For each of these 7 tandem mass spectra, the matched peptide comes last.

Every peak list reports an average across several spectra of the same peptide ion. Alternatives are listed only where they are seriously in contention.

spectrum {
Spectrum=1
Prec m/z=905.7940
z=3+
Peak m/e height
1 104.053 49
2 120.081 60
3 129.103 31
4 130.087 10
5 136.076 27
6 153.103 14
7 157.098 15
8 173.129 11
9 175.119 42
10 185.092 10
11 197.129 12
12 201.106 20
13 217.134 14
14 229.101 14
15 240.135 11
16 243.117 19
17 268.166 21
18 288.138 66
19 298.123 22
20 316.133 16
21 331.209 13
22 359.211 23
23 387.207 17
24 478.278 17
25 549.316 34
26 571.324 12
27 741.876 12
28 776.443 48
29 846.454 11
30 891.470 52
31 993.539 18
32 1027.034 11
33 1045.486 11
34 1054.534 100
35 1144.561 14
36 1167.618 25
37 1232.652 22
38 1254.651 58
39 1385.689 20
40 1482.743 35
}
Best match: VGMVFQ(+0.98)KPTPFPMSIYDNIAFGVR
Match confidence: almost certain, 99%
Competing matches: n/a
Order not fixed by the main ion series: V1-G2, F5-Q6, K7-F11, N18-I19, G22-V23
What each peak is: 175.12 [y1]; 331.21 [y3]; 478.28 [y4]; 549.32 [y5]; 776.44 [y7]; 891.47 [y8]; 1054.53 [y9]; 1167.62 [y10]; 1254.65 [y11]; 1385.69 [y12]; 1482.74 [y13]; 741.88 [y13 2+]; 1027.03 [y18 2+]; 157.10 [b2]; 288.14 [b3]; 387.21 [b4]; 129.10 [a2]; 359.21 [a4]; 201.11 [int PM-CO]; 229.10 [int PM]; 298.12 [int PMS-H2O]; 316.13 [int PMS]; 104.05 [imm M]; 120.08 [imm F]; 136.08 [imm Y]

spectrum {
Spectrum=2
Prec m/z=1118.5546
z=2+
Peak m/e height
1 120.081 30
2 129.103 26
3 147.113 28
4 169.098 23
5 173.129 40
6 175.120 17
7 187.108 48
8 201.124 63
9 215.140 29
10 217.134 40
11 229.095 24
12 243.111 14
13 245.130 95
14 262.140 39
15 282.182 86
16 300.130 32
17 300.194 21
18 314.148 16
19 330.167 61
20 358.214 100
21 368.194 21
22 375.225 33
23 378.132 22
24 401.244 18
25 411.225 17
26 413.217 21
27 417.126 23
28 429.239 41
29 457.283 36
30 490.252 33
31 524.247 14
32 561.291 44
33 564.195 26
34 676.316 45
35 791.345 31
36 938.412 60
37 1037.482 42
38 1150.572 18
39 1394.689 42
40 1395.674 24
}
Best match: VSLELGGN(+0.98)APFIVFDDADLDK
Match confidence: almost certain, 99%
Competing matches: n/a
Order not fixed by the main ion series: V1-S2, L5-A9, P10-F11
What each peak is: 147.11 [y1]; 262.14 [y2]; 375.23 [y3]; 490.25 [y4]; 561.29 [y5]; 676.32 [y6]; 791.35 [y7]; 938.41 [y8]; 1037.48 [y9]; 1150.57 [y10]; 1394.69 [y12]; 187.11 [b2]; 300.19 [b3]; 429.24 [b4]; 129.10 [y1-H2O]; 169.10 [b2-H2O]; 282.18 [b3-H2O]; 411.23 [b4-H2O]; 401.24 [a4]; 173.13 [int SL-CO]; 201.12 [int SL]; 217.13 [int PF-CO]; 245.13 [int PF]; 330.17 [int SLE]; 358.21 [int PFI]; 378.13 [int FDD]; 417.13 [int DDAD]; 457.28 [int PFIV]; 120.08 [imm F]; 1395.67 [y12 iso1]

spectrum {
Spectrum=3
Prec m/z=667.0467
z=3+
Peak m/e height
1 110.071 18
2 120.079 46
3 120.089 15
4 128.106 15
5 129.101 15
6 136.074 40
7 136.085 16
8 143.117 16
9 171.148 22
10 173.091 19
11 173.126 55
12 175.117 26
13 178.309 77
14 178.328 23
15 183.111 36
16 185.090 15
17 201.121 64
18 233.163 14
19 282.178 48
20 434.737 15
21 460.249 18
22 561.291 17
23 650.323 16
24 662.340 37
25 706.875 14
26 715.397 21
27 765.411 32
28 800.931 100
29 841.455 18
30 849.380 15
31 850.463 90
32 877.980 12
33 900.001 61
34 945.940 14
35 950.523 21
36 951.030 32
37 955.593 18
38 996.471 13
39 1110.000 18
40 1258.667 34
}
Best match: VTVVATGIGMDKRPEITLV
Match confidence: highly likely, 90%
Competing matches: n/a
Order not fixed by the main ion series: T6-I8, G9-D11, K12-V19
What each peak is: 955.59 [y8]; 1258.67 [y11]; 765.41 [y14 2+]; 800.93 [y15 2+]; 850.46 [y16 2+]; 900.00 [y17 2+]; 950.52 [y18 2+]; 201.12 [b2]; 841.46 [y16-H2O 2+]; 183.11 [b2-H2O]; 282.18 [b3-H2O]; 173.13 [a2]; 173.09 [int AT]; 951.03 [y18 2+ iso1]

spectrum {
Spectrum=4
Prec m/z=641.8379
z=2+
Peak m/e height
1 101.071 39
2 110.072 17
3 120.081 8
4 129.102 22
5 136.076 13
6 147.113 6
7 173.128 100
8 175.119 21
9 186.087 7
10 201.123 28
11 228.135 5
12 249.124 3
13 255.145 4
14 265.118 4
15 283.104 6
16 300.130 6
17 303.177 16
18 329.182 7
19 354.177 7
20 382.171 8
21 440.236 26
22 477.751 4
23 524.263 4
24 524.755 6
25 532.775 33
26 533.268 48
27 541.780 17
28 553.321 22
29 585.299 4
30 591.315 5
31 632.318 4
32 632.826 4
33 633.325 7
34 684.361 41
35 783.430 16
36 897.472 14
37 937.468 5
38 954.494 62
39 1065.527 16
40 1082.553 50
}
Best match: TVQGNVMLHQR
Match confidence: almost certain, 99%
Competing matches: n/a
Order not fixed by the main ion series: none
What each peak is: 175.12 [y1]; 303.18 [y2]; 440.24 [y3]; 553.32 [y4]; 684.36 [y5]; 783.43 [y6]; 897.47 [y7]; 954.49 [y8]; 477.75 [y8 2+]; 1082.55 [y9]; 541.78 [y9 2+]; 591.32 [y10 2+]; 201.12 [b2]; 329.18 [b3]; 937.47 [y8-NH3]; 1065.53 [y9-NH3]; 533.27 [y9-NH3 2+]; 173.13 [a2]; 632.83 [prec-H2O 2+]; 633.33 [prec-NH3 2+]; 186.09 [int QG]; 228.14 [int VQ]; 300.13 [int QGN]; 101.07 [imm Q]; 110.07 [imm H]

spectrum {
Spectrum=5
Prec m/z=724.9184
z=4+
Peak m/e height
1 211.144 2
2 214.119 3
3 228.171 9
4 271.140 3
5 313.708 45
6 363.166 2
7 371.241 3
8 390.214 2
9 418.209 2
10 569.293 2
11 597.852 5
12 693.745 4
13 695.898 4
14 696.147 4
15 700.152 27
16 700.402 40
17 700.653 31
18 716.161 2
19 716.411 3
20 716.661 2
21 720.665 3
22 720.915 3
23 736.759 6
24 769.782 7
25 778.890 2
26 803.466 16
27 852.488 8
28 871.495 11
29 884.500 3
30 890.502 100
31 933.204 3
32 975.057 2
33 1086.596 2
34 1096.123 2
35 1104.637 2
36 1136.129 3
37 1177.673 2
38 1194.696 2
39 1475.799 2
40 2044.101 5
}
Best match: VKGGFTVELNGIRAFLPGSLVDVRPVR
Match confidence: highly likely, 90%
Competing matches: n/a
Order not fixed by the main ion series: L9-L16, P17-D22, V23-R24, P25-R27
What each peak is: 371.24 [y3]; 313.71 [y5 2+]; 1194.70 [y11]; 597.85 [y11 2+]; 693.75 [y19 3+]; 1104.64 [y20 2+]; 736.76 [y20 3+]; 769.78 [y21 3+]; 803.47 [y22 3+]; 852.49 [y23 3+]; 871.50 [y24 3+]; 890.50 [y25 3+]; 933.20 [y26 3+]; 700.15 [y26 4+]; 228.17 [b2]; 1136.13 [b22 2+]; 1177.67 [y11-NH3]; 975.06 [y18-NH3 2+]; 1096.12 [y20-NH3 2+]; 211.14 [b2-NH3]; 720.67 [prec-NH3 4+]; 363.17 [int GGFT]; 390.21 [int KGGF]; 569.29 [int PGSLVD]; 700.40 [y26 4+ iso1]; 700.65 [y26 4+ iso2]; 720.92 [prec-NH3 4+ iso1]

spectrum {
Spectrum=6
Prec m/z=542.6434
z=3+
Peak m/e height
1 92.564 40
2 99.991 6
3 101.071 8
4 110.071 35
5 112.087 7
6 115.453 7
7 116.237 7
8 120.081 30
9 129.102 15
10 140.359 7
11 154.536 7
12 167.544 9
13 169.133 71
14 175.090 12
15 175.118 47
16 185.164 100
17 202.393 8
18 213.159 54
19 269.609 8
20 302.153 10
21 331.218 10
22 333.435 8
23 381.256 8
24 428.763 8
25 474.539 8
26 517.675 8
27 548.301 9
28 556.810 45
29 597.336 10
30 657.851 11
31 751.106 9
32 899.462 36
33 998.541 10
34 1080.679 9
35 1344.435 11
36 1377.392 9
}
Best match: VLVCVPVGATQVERR
Match confidence: highly likely, 90%
Competing matches: n/a
Order not fixed by the main ion series: V1-L2, C4-V5, P6-E13
What each peak is: 175.12 [y1]; 331.22 [y2]; 556.81 [y10 2+]; 657.85 [y12 2+]; 213.16 [b2]; 899.46 [y8-NH3]; 998.54 [y9-NH3]; 548.30 [y10-NH3 2+]; 597.34 [y11-H2O 2+]; 185.16 [a2]; 302.15 [int VCV]; 101.07 [imm Q]; 112.09 [imm R-NH3]

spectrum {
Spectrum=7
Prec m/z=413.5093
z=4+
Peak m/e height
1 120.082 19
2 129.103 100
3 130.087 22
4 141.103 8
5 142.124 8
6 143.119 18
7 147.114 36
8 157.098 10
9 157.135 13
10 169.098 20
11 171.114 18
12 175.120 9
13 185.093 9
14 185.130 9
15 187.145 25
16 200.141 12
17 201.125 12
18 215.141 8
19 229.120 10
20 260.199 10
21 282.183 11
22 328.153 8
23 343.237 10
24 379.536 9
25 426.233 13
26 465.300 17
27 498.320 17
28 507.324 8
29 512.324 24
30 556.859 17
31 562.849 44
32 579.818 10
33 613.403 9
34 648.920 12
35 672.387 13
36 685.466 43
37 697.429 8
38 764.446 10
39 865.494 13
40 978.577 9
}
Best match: VASPAIVEAKPVKTIK
Match confidence: almost certain, 99%
Competing matches: n/a
Order not fixed by the main ion series: V1-A2, E8-K10, P11-T14
What each peak is: 147.11 [y1]; 260.20 [y2]; 685.47 [y6]; 343.24 [y6 2+]; 507.32 [y9 2+]; 556.86 [y10 2+]; 613.40 [y11 2+]; 648.92 [y12 2+]; 465.30 [y13 3+]; 171.11 [b2]; 129.10 [y1-H2O]; 130.09 [y1-NH3]; 498.32 [y9-H2O 2+]; 143.12 [a2]; 282.18 [int PAI]; 426.23 [int EAKP]

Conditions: Sample from Escherichia coli. Fragmented by HCD.